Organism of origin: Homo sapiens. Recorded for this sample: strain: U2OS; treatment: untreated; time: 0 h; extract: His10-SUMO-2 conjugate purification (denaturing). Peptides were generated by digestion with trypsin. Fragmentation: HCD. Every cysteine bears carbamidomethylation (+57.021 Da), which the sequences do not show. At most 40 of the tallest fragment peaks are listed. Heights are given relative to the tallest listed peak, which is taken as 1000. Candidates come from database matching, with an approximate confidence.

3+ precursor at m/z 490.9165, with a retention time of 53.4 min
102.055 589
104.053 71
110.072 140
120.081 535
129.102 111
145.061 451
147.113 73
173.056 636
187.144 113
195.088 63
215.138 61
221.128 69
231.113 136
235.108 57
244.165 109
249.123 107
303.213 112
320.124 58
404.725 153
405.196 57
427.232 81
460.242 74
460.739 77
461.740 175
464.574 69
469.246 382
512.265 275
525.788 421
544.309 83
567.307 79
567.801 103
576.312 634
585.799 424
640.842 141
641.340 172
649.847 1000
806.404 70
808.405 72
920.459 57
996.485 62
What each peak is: 147.113 y1 | 303.213 y2 | 404.725 y6++ | 469.246 y7++ | 525.788 y8++ | 576.312 y9++ | 649.847 y10++ | 173.056 b1 | 320.124 b2 | 129.102 y1-H2O | 920.459 y7-NH3 | 460.242 y7-H2O++ | 567.307 y9-H2O++ | 567.801 y9-NH3++ | 640.842 y10-H2O++ | 145.061 a1 | 187.144 int TL-CO | 215.138 int TL | 221.128 int FT-CO | 231.113 int FT-H2O | 235.108 int FS | 249.123 int FT | 102.055 immonium E | 120.081 immonium F | 460.739 y7-H2O++ 13C | 641.340 y10-H2O++ 13C
Plausible peptides:
  [Carbamyl]-EFTLEFSRDRK [0.99]
Modified residues: carbamylation on the N-terminus
Chemical formula: C64H99N19O21
Calculated mass: 1469.7263 Da
Error: +0.9 ppm
Intensity explained: 79%
Precursor neutral mass: 1469.728 Da
Order taken from the database: F6-D9